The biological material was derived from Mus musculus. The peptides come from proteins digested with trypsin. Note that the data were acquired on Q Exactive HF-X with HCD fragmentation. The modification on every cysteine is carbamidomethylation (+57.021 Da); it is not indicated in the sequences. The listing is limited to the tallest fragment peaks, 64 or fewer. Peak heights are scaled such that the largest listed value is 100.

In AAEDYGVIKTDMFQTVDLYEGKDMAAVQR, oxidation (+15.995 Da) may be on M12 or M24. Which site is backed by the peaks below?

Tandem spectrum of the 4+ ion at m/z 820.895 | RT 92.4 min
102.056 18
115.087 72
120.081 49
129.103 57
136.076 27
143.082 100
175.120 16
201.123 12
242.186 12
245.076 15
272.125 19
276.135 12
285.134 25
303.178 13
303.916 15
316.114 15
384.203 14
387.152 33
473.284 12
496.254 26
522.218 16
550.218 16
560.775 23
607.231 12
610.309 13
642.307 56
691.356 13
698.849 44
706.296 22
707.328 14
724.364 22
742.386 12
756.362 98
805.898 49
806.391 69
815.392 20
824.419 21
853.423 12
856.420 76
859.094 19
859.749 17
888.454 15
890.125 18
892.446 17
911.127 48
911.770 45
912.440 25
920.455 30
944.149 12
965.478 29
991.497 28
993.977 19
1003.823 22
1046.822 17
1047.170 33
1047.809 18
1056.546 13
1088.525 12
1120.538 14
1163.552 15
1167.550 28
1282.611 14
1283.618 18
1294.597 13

y13^2 at 756.362, y7 at 806.391 and y15^2 at 856.420 can be explained by M24 but not by M12. The peptide is AAEDYGVIKTDMFQTVDLYEGKDM(+15.99)AAVQR, with the modification on M24.

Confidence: secure, 99%
Assignments: b2 143.082; y13^2 756.362; y15^2 856.420; a2 115.087; y7 806.391; y11^2 642.307; y14^2 805.898; imm F 120.081; y24^3 911.127; y12^2 698.849; b4 387.152; y16^2 920.455; y25^3 965.478; y20^2 1167.550; y9 991.497; imm Y 136.076; y9^2 496.254; y10^2 560.775; b7 706.296; y13-CH4SO^2 724.364; y26^3 1003.823; y15-CH4SO^2 824.419; b3 272.125; y22^3 859.094; y17^2 993.977; y11 1283.618; imm E 102.056; y27^3 1046.822; a5 522.218; b5 550.218; y1 175.120; int(AED) 316.114; int(ED) 245.076; y16-CH4SO^2 888.454; b11 1163.552; y10 1120.538; y2 303.178; b12 1294.597; y6 691.356; y11-CH4SO^2 610.309; y10-CH4SO 1056.546; y7-CH4SO 742.386; int(FQ) 276.135; y4 473.284; int(TV) 201.123; int(IK) 242.186; b6 607.231